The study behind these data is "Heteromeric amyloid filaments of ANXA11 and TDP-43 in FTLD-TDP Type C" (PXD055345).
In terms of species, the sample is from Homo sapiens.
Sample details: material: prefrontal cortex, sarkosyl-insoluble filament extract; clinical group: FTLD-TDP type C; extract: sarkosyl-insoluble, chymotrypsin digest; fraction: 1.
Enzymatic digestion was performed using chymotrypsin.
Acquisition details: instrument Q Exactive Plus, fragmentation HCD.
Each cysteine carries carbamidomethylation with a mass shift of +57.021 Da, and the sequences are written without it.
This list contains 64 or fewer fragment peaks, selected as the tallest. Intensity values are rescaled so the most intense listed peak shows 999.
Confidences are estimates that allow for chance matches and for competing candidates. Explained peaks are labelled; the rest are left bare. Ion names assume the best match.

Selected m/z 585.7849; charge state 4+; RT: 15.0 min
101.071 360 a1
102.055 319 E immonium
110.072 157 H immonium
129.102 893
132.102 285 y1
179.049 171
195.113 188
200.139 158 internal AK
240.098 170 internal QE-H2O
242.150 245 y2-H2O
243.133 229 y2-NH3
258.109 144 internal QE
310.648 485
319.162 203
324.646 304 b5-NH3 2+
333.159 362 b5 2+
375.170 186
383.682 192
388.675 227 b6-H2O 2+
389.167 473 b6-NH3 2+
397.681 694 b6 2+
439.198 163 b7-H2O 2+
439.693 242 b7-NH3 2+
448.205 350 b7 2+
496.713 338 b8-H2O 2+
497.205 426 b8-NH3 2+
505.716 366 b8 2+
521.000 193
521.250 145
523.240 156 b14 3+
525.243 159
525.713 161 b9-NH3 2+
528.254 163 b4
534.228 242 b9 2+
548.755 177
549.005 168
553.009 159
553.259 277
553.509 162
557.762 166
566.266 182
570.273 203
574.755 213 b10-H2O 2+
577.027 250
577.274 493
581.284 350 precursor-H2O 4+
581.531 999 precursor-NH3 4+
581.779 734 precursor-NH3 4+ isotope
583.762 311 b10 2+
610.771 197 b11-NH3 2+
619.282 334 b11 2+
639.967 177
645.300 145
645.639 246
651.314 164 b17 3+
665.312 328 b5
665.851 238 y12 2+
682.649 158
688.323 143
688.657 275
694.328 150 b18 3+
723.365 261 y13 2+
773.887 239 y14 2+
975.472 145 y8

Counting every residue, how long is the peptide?
20 residues long.

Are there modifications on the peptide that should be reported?
Yes: deamidation on N8.

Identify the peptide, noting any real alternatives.
QNREHETN(deam)GVAKSDQKQEQL (prob. 99%)

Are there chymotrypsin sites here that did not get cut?
None were missed.